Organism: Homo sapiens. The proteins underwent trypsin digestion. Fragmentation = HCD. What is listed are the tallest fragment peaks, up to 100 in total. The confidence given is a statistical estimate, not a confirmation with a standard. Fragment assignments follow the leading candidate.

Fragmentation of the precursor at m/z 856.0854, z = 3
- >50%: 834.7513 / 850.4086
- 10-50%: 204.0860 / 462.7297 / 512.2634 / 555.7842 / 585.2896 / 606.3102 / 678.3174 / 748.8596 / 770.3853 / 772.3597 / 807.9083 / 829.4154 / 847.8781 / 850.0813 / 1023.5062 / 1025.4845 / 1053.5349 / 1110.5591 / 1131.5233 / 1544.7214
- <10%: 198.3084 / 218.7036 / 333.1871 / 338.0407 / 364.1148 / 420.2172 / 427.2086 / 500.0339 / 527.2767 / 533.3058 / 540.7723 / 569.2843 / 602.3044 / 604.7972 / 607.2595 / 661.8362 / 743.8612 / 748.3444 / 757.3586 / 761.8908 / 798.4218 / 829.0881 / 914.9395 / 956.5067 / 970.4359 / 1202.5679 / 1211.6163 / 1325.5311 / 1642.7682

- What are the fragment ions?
  333.1871 (y3 +SAR) | 420.2172 (y4 +S) | 533.3058 (y5 +L) | 798.4218 (y7 +HQ) | 956.5067 (y9 +GT) | 1053.5349 (y10 +P) | 527.2767 (y10^2+) | 1110.5591 (y11 +G) | 555.7842 (y11^2+) | 1211.6163 (y12 +T) | 606.3102 (y12^2+) | 743.8612 (y15^2+ +GAM(ox)) | 772.3597 (y16^2+ +G) | 1642.7682 (y17 +V) | 602.3044 (b5) | 427.2086 (b7^2+ +HN) | 462.7297 (b8^2+ +A) | 1023.5062 (b9 +V) | 512.2634 (b9^2+) | 540.7723 (b10^2+ +G) | 569.2843 (b11^2+ +G) | 604.7972 (b12^2+ +A) | 678.3174 (b13^2+ +M(ox)) | 757.3586 (b15^2+ +TG) | 585.2896 (b5-17) | 748.3444 (b15-18^2+) | 834.7513 (prec-64^3+) | 850.0813 (prec-18^3+) | 850.4086 (prec-17^3+)

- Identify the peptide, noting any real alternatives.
  RNISMHNAVGGAM(ox)TGPGTHQLSSAR (prob. 0.99)

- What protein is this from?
  Cyclic AMP-responsive element-binding protein 5 (CREB5, Q02930), residues 97 to 121.

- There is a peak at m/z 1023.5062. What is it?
  m/z 1023.5062 corresponds to b9, i.e. the first 9 residues (RNISMHNAV), charge 1+.

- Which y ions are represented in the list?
  y3, y4, y5, y7, y9, y10, y11, y12, y15, y16 and y17.